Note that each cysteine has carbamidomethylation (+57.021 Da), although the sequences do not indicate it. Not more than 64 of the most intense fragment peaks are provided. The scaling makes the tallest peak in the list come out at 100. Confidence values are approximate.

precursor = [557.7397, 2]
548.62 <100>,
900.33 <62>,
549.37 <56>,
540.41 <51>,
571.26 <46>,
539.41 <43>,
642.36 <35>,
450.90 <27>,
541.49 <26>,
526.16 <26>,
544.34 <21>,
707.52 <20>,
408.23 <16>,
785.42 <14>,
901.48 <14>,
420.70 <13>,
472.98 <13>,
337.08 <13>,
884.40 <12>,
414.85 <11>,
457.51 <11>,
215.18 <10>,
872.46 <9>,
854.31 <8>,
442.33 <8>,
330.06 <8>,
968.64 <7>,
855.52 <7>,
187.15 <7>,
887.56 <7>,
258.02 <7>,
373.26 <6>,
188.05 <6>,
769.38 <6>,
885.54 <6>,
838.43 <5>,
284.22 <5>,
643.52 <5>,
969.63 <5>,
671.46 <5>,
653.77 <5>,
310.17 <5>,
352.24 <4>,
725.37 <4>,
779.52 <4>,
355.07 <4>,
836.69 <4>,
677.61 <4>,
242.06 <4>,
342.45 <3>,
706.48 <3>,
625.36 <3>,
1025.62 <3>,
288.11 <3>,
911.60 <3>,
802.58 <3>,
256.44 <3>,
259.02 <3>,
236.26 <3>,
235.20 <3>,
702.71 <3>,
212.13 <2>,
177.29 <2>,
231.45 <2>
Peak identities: 408.23 [y3 +M(ox)NK], 571.26 [y4 +Y], 642.36 [y5 +A], 785.42 [y6 +E(me)], 900.33 [y7 +D], 450.90 [y7^2], 215.18 [b2 +DV], 330.06 [b3 +D], 544.34 [b5 +E(me)A], 854.31 [b7 +YM(ox)], 625.36 [y5-NH3], 187.15 [a2], 548.62 [p-H2O^2], 643.52 [y5 13C], 901.48 [y7 13C]
ID: DVDE(me)AYM(ox)NK
Match confidence: 0.90
Lower-ranked matches: none
Elemental formula: C46H71N11O19S | Precursor mass error: +0.0 ppm | Matched intensity: 45% | Cleavages seen: 6 of 8 | Protein: Keratin, type II cytoskeletal 8 (KRT8, P05787) | Protein positions: 199-207 | Species: Homo sapiens

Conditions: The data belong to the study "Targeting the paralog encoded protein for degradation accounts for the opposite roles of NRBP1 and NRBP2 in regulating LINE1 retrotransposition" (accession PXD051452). This one is from Homo sapiens. The sample: strain: MCF-7; material: cells; extract: immunoprecipitate, in-gel trypsin digest. Proteins were subjected to digestion with trypsin. Fragments were measured at unit resolution, so match them within 0.5 m/z.